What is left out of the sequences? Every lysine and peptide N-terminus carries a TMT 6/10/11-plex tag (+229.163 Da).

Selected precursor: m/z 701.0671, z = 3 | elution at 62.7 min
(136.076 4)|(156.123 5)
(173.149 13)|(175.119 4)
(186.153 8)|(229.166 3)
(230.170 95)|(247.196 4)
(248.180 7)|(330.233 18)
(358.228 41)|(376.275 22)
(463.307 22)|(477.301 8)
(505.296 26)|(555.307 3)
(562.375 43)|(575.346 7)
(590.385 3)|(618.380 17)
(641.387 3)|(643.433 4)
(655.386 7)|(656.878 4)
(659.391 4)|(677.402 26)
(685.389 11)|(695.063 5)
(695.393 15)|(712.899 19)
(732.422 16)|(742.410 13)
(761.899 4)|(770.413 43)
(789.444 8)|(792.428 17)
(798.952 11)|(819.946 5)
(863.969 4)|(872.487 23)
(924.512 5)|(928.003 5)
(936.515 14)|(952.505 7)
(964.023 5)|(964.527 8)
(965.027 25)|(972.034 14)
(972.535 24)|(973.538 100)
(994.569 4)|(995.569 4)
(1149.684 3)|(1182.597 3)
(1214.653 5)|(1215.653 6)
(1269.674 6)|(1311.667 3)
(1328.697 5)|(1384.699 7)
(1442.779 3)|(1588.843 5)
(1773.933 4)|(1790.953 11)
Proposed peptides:
1. QFLNGYKDDVSK	confident
Modified residues: only the fixed ones
Elemental formula: C87[13C]12H156N19[15N]3O27
Calculated mass: 2100.1824 Da
Mass error: -1.4 ppm
Matched intensity: 64%
Cleavages seen: 11 of 11
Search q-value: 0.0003
Precursor neutral mass: 2100.179 Da
Peak annotations: y1 = 376.275; y2 = 463.307; y3 = 562.375; y4 = 677.402; y5 = 792.428; y6 = 1149.684; y6 2+ = 575.346; y7 2+ = 656.878; y8 2+ = 685.389; y9 2+ = 742.410; y10 2+ = 798.952; y11 2+ = 872.487; b1 = 358.228; b2 = 505.296; b3 = 618.380; b4 = 732.422; b5 = 789.444; b6 = 952.505; b7 2+ = 655.386; b8 2+ = 712.899; b9 2+ = 770.413; b10 2+ = 819.946; y4-H2O = 659.391; y11-NH3 2+ = 863.969; b9-NH3 2+ = 761.899; a1 = 330.233; a2 = 477.301; a3 = 590.385; a6 = 924.512; prec-H2O 3+ = 695.063; prec-NH3 3+ = 695.393; Y immonium = 136.076; cleaved tag = 230.170

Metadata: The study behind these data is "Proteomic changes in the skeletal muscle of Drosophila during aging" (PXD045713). The origin of the sample is Drosophila melanogaster. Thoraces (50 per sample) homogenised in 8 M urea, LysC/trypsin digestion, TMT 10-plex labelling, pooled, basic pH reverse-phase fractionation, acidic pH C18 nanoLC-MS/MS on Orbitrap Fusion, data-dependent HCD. Experimental condition: run type: fraction series; strain: w1118; material: thorax (skeletal muscle), male; mixed conditions: age 1 week and 8 weeks; fraction: 3. Enzyme used for proteolysis: trypsin. For these measurements the instrument was Orbitrap Fusion and fragmentation was done by HCD.